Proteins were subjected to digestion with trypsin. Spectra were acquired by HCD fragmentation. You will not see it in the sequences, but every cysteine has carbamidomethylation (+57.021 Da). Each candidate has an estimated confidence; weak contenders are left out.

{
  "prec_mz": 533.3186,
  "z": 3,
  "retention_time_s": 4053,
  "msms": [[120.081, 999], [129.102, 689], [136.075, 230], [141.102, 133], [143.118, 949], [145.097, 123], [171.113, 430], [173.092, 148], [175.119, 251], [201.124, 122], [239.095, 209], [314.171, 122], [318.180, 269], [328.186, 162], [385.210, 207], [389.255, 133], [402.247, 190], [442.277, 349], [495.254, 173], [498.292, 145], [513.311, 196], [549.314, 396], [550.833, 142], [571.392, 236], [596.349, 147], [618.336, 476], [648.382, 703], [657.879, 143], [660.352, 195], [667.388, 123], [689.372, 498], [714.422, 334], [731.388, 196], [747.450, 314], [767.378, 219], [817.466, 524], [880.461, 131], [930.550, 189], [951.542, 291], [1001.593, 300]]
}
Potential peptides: {"GILDVVAIKAPAFGAR": "near certain"}
Modifications: none
Formula: C74H124N20O19
Precursor error: -0.7 ppm
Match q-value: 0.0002
Order not shown by the fragments: G1-I2, D4-V5, P11-A15
Fragment assignments:
mz,ion
120.081,imm F
143.118,a2+
171.113,b2+
175.119,y1+
314.171,int DVV
328.186,int LDV
385.210,int DVVA
498.292,b5+
550.833,y11++
618.336,y6+
657.879,y13++
689.372,y7+
714.422,y14++
817.466,y8+
930.550,y9+
1001.593,y10+
Probably mixed in: IGFVVFGLGR (2+), giving b3+ 318.180, y4+ 402.247, y5+ 549.314, y6+ 648.382, y7+ 747.450, y9+ 951.542